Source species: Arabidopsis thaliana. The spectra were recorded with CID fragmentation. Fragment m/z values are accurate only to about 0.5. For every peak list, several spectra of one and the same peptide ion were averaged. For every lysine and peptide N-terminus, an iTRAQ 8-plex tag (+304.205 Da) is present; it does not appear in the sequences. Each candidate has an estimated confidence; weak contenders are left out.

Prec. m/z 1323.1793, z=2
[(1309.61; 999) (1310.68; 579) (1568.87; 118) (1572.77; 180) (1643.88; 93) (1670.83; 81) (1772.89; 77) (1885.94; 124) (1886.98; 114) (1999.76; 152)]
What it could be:
- GTAILNTVFDSYGPWAGDISTR, 0.60
Fragment ions: 1309.61 -> y12, 1310.68 -> y12 iso1, 1568.87 -> b12-18, 1643.88 -> b13, 1670.83 -> y15, 1885.94 -> y17, 1886.98 -> y17 iso1